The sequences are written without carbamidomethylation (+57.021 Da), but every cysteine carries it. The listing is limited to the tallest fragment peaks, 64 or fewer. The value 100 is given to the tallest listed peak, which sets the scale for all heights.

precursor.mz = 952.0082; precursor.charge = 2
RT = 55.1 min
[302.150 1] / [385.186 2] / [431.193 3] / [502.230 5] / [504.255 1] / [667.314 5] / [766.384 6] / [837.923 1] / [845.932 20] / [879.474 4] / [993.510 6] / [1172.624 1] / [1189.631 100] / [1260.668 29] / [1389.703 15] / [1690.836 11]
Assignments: 504.255 = y5, 667.314 = y6 +Y, 766.384 = y7 +V, 879.474 = y8 +L, 993.510 = y9 +N, 1189.631 = y11 +PV, 1260.668 = y12 +A, 1389.703 = y13 +E, 1690.836 = y16 +PGF, 845.932 = y16 2+, 302.150 = int PGF, 431.193 = int PGFE, 502.230 = int PGFEA
Rank 1: LVPGFEAPVNLVYSAGNR [99%]
Monoisotopic mass: 1901.9999 Da | Precursor error: +1.0 ppm | Explained intensity: 98% | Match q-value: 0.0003 | From protein: Glutamine synthetase (glnA1, A0AAI9EKD2) | Taxon: Clavibacter nebraskensis | Measured neutral mass: 1902.002 Da

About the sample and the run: The sample derives from Clavibacter nebraskensis NCPPB 2581. Cells removed by centrifugation and filtration; filtrate concentrated (10 kDa), TCA-acetone precipitation, reduction, alkylation, dialysis, trypsin digestion, C18 desalting; nanoLC (C18, 120 min gradient) Q Exactive. Experimental condition: material: bacterial secretome; strain: DOAB232 (weakly aggressive); medium: tomato xylem sap (non-host). Proteins were digested with trypsin. The measurements were made on Q Exactive.